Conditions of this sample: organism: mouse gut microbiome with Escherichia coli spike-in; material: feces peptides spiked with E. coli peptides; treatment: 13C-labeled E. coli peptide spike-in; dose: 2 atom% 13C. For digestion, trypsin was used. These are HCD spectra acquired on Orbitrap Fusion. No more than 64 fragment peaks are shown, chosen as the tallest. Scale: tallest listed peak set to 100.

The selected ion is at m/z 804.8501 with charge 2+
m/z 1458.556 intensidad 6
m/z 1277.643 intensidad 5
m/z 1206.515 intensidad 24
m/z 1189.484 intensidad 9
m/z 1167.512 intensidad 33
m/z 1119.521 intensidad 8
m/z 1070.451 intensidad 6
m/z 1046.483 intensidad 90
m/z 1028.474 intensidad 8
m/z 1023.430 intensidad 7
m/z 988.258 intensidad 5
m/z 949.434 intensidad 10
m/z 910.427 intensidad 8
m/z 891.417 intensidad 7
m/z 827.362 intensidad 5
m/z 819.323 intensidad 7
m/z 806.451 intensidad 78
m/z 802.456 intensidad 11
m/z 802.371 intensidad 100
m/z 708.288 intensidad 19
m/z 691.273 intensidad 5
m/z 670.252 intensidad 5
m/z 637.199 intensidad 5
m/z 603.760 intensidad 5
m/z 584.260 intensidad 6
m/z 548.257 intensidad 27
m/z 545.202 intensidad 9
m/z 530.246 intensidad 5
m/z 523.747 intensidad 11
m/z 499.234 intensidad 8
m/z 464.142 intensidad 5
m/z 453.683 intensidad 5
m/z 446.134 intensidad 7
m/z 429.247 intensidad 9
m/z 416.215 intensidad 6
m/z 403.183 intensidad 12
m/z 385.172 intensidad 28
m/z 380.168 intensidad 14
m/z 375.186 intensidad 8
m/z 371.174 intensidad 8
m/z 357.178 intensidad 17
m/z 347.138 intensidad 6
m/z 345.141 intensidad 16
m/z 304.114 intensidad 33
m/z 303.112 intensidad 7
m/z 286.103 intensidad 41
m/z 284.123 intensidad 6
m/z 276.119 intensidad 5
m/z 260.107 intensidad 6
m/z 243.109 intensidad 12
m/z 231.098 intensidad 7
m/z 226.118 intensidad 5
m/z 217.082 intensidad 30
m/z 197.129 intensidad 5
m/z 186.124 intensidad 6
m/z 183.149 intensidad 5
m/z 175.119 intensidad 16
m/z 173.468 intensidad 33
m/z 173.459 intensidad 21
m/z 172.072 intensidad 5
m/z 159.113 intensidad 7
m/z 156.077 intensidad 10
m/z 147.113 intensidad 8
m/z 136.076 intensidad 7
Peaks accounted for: y1+ 156.077, y2+ 243.109, y3+ 380.168, y5+ 548.257, y6+ 708.288, y8+ 949.434, y9+ 1046.483, y9++ 523.747, y10+ 1206.515, y10++ 603.760, b2+ 217.082, b3+ 304.114, b4+ 403.183, y5-H2O+ 530.246, y7-NH3+ 819.323, y9-H2O+ 1028.474, y10-NH3+ 1189.484, b3-H2O+ 286.103, b4-H2O+ 385.172, b5-H2O+ 545.202, a3+ 276.119, a4+ 375.186, int VC[+57.0215] 260.107, int SVC[+57.0215] 347.138, int C[+57.0215]PL 371.174, int C[+57.0215]PLQ 499.234
Putative peptide: TDSVC[+57.0215]PLQC[+57.0215]PAHSH
Posterior probability: 99%
Not ruled out: -
Modified residues: carbamidomethylation on C5 and carbamidomethylation on C9
Precursor error: +2.2 ppm
Matched intensity: 47%
Backbone bonds with an ion: 10 of 13
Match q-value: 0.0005
Observed mass: 1607.686 Da